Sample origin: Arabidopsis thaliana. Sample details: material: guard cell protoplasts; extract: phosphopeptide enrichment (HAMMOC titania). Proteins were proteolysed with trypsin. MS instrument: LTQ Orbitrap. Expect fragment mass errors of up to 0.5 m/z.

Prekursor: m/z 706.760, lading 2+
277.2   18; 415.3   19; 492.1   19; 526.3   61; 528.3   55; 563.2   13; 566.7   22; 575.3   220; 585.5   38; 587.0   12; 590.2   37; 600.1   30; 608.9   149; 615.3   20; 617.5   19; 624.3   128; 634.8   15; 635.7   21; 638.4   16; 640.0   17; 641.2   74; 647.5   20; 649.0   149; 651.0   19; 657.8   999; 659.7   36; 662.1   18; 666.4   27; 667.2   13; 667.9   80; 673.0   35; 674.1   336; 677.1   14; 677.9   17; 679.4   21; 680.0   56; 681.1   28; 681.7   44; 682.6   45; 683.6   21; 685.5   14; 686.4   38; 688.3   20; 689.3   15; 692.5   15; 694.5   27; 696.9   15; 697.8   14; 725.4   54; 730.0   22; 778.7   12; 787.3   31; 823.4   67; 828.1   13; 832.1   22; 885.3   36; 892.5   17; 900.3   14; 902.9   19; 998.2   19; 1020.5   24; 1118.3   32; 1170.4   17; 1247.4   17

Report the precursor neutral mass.
It is 1411.505 Da, since (m/z − 1.00728) × 2 gives that value.

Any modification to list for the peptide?
Yes, as follows: phosphorylation on S7 and phosphorylation on S9.

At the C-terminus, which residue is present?
That is phenylalanine (F).

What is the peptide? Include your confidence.
NKGDIGS(ph)AS(ph)QEF
Estimated confidence: 0.99
Lower-ranked matches: none

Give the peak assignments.
528.3 -> b5, 575.3 -> b11-H3PO4++, 590.2 -> y4, 624.3 -> b11++, 657.8 -> precursor-H3PO4++, 725.4 -> b8-H3PO4, 787.3 -> y7-H3PO4, 823.4 -> b8, 885.3 -> y7, 1020.5 -> b10-H3PO4, 1118.3 -> b10

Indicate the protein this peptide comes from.
Probable histone H2AXa (At1g08880, O04848), residues 131 to 142; the same sequence is also encoded elsewhere (other genes: 2).

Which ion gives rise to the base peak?
The ion observed at m/z 657.8 is precursor-H3PO4++. It represents the whole peptide after loss of phosphoric acid.

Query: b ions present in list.
b5, b8, b10 and b11.

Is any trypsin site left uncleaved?
1 missed: after K2.